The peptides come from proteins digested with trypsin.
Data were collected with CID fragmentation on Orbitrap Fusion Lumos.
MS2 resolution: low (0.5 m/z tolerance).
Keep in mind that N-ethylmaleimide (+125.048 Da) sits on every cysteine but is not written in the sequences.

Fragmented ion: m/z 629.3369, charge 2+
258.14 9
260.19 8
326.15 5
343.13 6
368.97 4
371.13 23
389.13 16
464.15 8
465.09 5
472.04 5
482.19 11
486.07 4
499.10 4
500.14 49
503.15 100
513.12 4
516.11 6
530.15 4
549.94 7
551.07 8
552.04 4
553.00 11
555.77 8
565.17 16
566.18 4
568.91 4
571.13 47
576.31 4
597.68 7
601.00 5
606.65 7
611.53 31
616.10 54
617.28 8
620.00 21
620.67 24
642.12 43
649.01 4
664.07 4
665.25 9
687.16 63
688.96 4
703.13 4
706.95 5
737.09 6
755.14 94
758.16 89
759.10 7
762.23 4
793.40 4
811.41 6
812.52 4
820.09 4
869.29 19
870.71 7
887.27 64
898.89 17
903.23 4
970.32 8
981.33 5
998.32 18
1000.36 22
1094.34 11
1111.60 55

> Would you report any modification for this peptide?
None.

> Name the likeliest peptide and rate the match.
GAELEAAINELK
Reliability: 0.99

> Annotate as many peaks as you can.
- y2 +LK, 260.19
- y3 +E, 389.13
- y4 +N, 503.15
- y5 +I, 616.10
- y6 +A, 687.16
- y7 +A, 758.16
- y8 +E, 887.27
- y9 +L, 1000.36
- y10 2+ +E, 565.17
- b3 +GAE, 258.14
- b4 +L, 371.13
- b5 +E, 500.14
- b6 +A, 571.13
- b7 +A, 642.12
- b8 +I, 755.14
- b9 +N, 869.29
- b10 +E, 998.32
- b11 +L, 1111.60
- y4-NH3, 486.07
- b5-H2O, 482.19
- b6-H2O, 553.00
- b8-H2O, 737.09
- b10-NH3, 981.33
- b11-NH3, 1094.34
- a4, 343.13
- a5, 472.04
- a10, 970.32
- precursor-H2O 2+, 620.00
- y5 iso1, 617.28
- y7 iso1, 759.10

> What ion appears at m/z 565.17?
Assignment for m/z 565.17: y10 2+, i.e. the last 10 residues (ELEAAINELK), charge 2+.

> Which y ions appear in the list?
y2, y3, y4, y5, y6, y7, y8, y9 and y10.

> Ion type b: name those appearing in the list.
b3, b4, b5, b6, b7, b8, b9, b10 and b11.

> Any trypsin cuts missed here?
No site was missed.